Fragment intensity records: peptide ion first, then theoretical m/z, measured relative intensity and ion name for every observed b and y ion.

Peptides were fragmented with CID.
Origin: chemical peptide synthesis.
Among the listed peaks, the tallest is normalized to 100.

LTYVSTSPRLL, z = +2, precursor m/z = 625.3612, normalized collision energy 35
215.139;4.00 b2+
245.186;2.00 y2+
378.202;12.00 b3+
401.287;3.00 y3+
436.764;9.00 y8++
477.271;33.01 b4+
498.340;56.01 y4+
503.272;5.00 b9++
518.295;32.01 y9++
559.814;15.00 b10++
564.303;15.00 b5+
568.819;8.00 y10++
585.372;50.00 y5+
665.350;8.00 b6+
686.420;36.01 y6+
752.383;13.00 b7+
773.452;100.00 y7+
849.435;2.00 b8+
872.520;26.00 y8+
1005.536;6.00 b9+
1035.583;18.99 y9+
1136.631;1.00 y10+

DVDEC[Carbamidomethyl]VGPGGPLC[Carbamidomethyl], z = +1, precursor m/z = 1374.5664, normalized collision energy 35
389.185;1.00 y3+
446.207;2.00 y4+
600.281;52.98 y6+
657.302;100.00 y7+
718.271;2.00 b6+
756.371;17.00 y8+
775.293;2.00 b7+
916.402;13.00 y9+
929.367;8.00 b9+
986.388;30.00 b10+
1045.444;6.00 y10+
1083.441;2.00 b11+
1160.471;13.00 y11+
1196.525;64.99 b12+
1259.539;3.00 y12+

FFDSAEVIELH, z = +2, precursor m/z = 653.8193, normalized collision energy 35
269.161;7.00 y2+
295.144;21.00 b2+
398.203;30.00 y3+
410.171;20.00 b3+
497.203;10.00 b4+
511.287;39.99 y4+
568.240;21.00 b5+
580.285;4.00 y10++
610.356;33.01 y5+
697.283;15.00 b6+
739.398;62.01 y6+
796.351;26.00 b7+
810.436;30.00 y7+
897.468;33.01 y8+
909.435;27.00 b8+
1012.495;100.00 y9+
1038.478;5.00 b9+
1151.562;5.00 b10+
1159.563;4.00 y10+

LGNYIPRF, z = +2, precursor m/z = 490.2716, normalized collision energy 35
166.086;6.00 y1+
171.113;2.00 b2+
285.156;8.00 b3+
322.187;3.00 y2+
405.219;15.00 y6++
407.732;9.00 b7++
419.240;100.00 y3+
433.730;2.00 y7++
448.219;20.00 b4+
532.324;46.00 y4+
561.303;27.00 b5+
695.388;15.00 y5+
809.430;6.00 y6+
814.457;6.00 b7+
866.452;6.00 y7+